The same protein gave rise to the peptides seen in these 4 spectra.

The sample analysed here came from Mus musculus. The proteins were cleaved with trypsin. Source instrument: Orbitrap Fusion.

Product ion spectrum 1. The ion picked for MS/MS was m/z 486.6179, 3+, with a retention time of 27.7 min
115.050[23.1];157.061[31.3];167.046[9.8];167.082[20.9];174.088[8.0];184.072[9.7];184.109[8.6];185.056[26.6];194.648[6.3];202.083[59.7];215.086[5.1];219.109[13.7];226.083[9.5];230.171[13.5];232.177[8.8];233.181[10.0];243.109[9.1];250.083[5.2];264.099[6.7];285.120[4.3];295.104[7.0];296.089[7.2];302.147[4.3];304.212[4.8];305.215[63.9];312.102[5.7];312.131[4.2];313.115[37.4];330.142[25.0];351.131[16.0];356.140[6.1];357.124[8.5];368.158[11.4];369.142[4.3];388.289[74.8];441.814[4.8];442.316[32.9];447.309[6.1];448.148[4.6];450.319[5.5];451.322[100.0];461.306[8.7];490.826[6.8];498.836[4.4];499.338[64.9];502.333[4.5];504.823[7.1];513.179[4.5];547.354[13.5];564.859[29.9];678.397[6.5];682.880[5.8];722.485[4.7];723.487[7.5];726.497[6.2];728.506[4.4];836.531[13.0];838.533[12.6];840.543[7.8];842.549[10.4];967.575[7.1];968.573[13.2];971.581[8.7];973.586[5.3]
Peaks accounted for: y1 +K[TMTpro] 451.322, y2 2+ +K[TMTpro] 442.316, y3 2+ +N 499.338, y4 2+ +M 564.859, b2 +SN 202.083, b3 +Q 330.142, y3-NH3 2+ 490.826, b2-H2O 184.072, b2-NH3 185.056, b3-H2O 312.131, b3-NH3 313.115, a2 174.088, a3 302.147, int. NQ 243.109, int. NK[TMTpro] 547.354, int. MNK[TMTpro] 678.397, intact tag 305.215
Proposed sequence: SNQMNK[TMTpro]K[TMTpro]
Reliability: 0.98

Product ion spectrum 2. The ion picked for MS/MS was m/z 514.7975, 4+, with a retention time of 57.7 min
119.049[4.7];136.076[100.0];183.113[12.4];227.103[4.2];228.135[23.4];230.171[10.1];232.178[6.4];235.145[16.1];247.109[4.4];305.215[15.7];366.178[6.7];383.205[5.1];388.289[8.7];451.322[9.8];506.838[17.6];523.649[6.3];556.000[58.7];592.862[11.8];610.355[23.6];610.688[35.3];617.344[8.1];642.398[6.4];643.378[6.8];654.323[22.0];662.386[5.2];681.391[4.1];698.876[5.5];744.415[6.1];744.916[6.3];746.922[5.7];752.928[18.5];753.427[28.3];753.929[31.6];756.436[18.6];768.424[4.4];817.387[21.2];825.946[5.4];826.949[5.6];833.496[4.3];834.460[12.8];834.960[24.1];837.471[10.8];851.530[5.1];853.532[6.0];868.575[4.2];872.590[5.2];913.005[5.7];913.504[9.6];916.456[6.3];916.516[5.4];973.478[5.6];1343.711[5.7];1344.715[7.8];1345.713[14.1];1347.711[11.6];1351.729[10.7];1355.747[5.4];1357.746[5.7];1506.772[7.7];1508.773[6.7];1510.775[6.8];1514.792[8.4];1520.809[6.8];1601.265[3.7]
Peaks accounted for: y1 +K[TMTpro] 451.322, y3 2+ +K[TMTpro]E 506.838, y5 2+ +GD 592.862, y6 2+ +V 642.398, y8 3+ +ER 523.649, y9 2+ +P 833.496, y9 3+ 556.000, y10 3+ +Y 610.355, y11 3+ +V 643.378, y12 3+ +G 662.386, b3 +AGV 228.135, int. PER 383.205, int. PERVGD 654.323, immonium Y 136.076, intact tag 305.215, y10 3+ isotope 610.688
Proposed sequence: AGVYPERVGDK[TMTpro]EK[TMTpro]
Reliability: 0.99

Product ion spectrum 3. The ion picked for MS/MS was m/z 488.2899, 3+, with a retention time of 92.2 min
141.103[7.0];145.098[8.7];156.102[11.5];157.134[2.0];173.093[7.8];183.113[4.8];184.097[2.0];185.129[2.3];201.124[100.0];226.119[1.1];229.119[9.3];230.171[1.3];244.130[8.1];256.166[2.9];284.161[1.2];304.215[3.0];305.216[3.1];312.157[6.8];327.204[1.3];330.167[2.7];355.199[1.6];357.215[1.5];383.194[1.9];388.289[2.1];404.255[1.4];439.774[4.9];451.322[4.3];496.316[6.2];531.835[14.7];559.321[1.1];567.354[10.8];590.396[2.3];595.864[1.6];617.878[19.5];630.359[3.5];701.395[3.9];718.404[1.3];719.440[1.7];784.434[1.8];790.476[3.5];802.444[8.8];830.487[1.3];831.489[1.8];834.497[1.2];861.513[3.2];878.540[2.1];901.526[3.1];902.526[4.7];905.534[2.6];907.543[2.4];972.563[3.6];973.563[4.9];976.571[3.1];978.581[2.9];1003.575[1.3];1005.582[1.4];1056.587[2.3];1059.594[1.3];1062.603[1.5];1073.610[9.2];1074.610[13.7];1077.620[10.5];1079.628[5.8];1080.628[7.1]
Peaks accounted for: y1 +K[TMTpro] 451.322, y2 2+ +R 304.215, y4 2+ +AE 404.255, y5 +A 878.540, y5 2+ 439.774, y6 2+ +L 496.316, y7 2+ +A 531.835, y8 2+ +A 567.354, y9 2+ +T 617.878, b2 +DI 229.119, b3 +T 330.167, y2-NH3 590.396, y3-NH3 719.440, y4-NH3 790.476, y5-NH3 861.513, b3-H2O 312.157, b4-H2O 383.194, a2 201.124, int. TA-CO 145.098, int. AL-CO 157.134, int. TA 173.093, int. AL 185.129, int. TAA-H2O 226.119, int. TAA 244.130, int. AAL 256.166, int. AALA 327.204, int. ITAA 357.215, intact tag 305.216
Proposed sequence: DITAALAAERK[TMTpro]
Reliability: 0.99

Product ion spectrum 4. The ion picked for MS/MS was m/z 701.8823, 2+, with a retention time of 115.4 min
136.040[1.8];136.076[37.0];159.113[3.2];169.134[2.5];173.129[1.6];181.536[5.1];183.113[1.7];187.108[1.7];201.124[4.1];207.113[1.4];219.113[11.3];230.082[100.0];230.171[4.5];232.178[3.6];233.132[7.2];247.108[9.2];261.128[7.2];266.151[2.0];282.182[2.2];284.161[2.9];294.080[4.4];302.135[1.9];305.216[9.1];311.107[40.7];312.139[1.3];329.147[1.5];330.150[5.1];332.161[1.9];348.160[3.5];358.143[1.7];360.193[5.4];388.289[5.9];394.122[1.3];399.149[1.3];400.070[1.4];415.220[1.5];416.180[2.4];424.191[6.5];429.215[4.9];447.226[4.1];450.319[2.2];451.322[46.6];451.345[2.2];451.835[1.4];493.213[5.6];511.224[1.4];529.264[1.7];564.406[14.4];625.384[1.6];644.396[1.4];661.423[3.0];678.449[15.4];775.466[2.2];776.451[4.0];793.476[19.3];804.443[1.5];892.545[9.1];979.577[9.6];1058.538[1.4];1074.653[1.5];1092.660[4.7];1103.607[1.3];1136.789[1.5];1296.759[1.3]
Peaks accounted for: y1 +K[TMTpro] 451.322, y2 +L 564.406, y3 +N 678.449, y4 +D 793.476, y5 +V 892.545, y6 +S 979.577, y7 +L 1092.660, b2 +YM[Oxidation] 311.107, b3 +L 424.191, b4 +S 511.224, y3-NH3 661.423, y4-H2O 775.466, y4-NH3 776.451, y7-H2O 1074.653, b2-CH4SO 247.108, b3-CH4SO 360.193, b4-CH4SO 447.226, b4-H2O 493.213, int. SV-CO 159.113, int. LS-CO 173.129, int. LS-H2O 183.113, int. SV 187.108, int. LS 201.124, int. M[Oxidation]L-CO 233.132, int. M[Oxidation]L 261.128, int. SVD 302.135, int. VDN 329.147, int. M[Oxidation]LS-H2O 330.150, int. M[Oxidation]LS 348.160, int. LSVD 415.220, int. SVDN 416.180, immonium Y 136.076, intact tag 305.216
Proposed sequence: YM[Oxidation]LSVDNLK[TMTpro]
Reliability: 0.99

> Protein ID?
Dynamin-1 (Dnm1, P39053).

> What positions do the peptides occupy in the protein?
DITAALAAERK (247-257), SNQMNKK (503-509), YMLSVDNLK (563-571), AGVYPERVGDKEK (623-635).

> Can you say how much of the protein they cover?
Sequence coverage: 40/867 residues, 5%.